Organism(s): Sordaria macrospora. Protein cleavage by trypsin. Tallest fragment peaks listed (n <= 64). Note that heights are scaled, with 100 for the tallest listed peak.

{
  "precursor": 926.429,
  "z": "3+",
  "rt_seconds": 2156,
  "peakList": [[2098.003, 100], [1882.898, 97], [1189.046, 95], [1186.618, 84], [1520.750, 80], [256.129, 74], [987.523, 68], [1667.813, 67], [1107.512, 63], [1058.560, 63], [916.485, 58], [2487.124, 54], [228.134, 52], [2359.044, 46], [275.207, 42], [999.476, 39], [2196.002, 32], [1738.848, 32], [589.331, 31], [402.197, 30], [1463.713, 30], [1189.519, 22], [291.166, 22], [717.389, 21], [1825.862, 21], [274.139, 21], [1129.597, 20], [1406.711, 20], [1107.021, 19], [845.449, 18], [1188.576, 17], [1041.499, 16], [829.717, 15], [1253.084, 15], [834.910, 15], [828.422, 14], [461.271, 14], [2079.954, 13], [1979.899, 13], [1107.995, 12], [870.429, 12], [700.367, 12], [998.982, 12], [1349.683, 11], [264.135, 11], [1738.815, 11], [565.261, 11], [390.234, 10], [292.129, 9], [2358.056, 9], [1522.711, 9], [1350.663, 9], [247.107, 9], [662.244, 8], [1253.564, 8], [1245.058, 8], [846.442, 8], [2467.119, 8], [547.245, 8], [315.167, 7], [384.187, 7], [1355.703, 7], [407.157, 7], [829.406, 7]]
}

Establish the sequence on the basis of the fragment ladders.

The 3+ precursor ion, m/z 926.429, has neutral mass 2776.265 Da.

y-ion series, C-terminus onward, starting at 19.018 (water plus a proton):
y2 275.207: +256.189 = a gap consistent with K + K
y3 390.234: +115.027 = D
y4 461.271: +71.037 = A
y? 589.331: +128.060 = tentatively Q, or A + G, order unknown
y? 717.389: +128.058 = Q
y? 845.449: +128.060 = Q
y? 916.485: +71.036 = A
y? 987.523: +71.038 = A
y? 1058.560: +71.037 = A
y? 1129.597: +71.037 = A
y? 1186.618: +57.021 = G
y? 1349.683: +163.065 = Y
y? 1406.711: +57.028 = G
y? 1463.713: +57.002 = G
y? 1520.750: +57.037 = G
y? 1667.813: +147.063 = F
y? 1738.848: +71.035 = A
y? 1825.862: +87.014 = S
y? 1882.898: +57.036 = G
y? 2098.003: +215.105 = tentatively N + T, or Q + S, order unknown
The last y ion falls 679.27 short of MH+, which corresponds to a gap, left open

Beginning at a proton (1.007), read the b ions from the N-terminus:
b? 274.139: +273.132 = tentatively C(+57.02) + L/I, order unknown
b? 402.197: +128.058 = Q
b? 565.261: +163.064 = Y

Between the cleavages of b 565.261 and y 2098.003, by the precursor mass: 115.02 = D

Putting the steps together: <273.132>QYD<215.105>GSAFGGGYGAAAAQQ<128.060>AD<256.189>. This is not a full sequence.

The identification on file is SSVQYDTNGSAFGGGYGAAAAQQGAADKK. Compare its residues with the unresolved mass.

SSV weighs 273.132, for the gap of 273.132.
TN weighs 215.091, for the gap of 215.105.
GA weighs 128.059, for the gap of 128.060.
KK weighs 256.190, for the gap of 256.189.
Its calculated mass is 2776.269 Da, and the precursor gives 2776.265.

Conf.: confident, 99%
Annotated peaks: 228.134 is internal-VQ | 256.129 is b3-H2O | 264.135 is internal-QY-CO | 274.139 is b3 | 275.207 is y2 | 292.129 is internal-QY | 315.167 is internal-SVQ | 384.187 is b4-H2O | 390.234 is y3 | 402.197 is b4 | 407.157 is internal-QYD | 461.271 is y4 | 547.245 is b5-H2O | 565.261 is b5 | 589.331 is y6 | 700.367 is y7-NH3 | 717.389 is y7 | 828.422 is y8-NH3 | 845.449 is y8 | 916.485 is y9 | 987.523 is y10 | 998.982 is y22++ | 1058.560 is y11 | 1107.021 is y24++ | 1129.597 is y12 | 1186.618 is y13 | 1349.683 is y14 | 1406.711 is y15 | 1463.713 is y16 | 1520.750 is y17 | 1667.813 is y18 | 1738.848 is y19 | 1825.862 is y20 | 1882.898 is y21 | 1979.899 is y22-NH3 | 2098.003 is y23 | 2196.002 is y24-NH3 | 2358.056 is y25-H2O | 2359.044 is y25-NH3 | 2487.124 is y26-NH3